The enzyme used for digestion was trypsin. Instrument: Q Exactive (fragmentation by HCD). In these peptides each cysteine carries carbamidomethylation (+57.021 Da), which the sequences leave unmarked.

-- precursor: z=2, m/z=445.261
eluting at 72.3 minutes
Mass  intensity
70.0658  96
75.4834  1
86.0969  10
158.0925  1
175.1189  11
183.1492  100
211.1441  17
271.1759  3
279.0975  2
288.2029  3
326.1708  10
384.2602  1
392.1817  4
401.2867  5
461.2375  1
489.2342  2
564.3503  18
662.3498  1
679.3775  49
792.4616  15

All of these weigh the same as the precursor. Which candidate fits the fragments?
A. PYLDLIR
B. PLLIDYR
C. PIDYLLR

Candidate C: PIDYLLR. b and y ion matches: 5 for A, 4 for B and 9 for C.

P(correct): 0.99
Labelled peaks: [(175.1189, "y_1"), (288.2029, "y_2"), (401.2867, "y_3"), (564.3503, "y_4"), (679.3775, "y_5"), (792.4616, "y_6"), (211.1441, "b_2"), (326.1708, "b_3"), (489.2342, "b_4"), (158.0925, "y_1-NH3"), (271.1759, "y_2-NH3"), (384.2602, "y_3-NH3"), (662.3498, "y_5-NH3"), (183.1492, "a_2"), (461.2375, "a_4"), (279.0975, "int DY"), (392.1817, "int IDY"), (70.0658, "imm(P)"), (86.0969, "imm(L/I)")]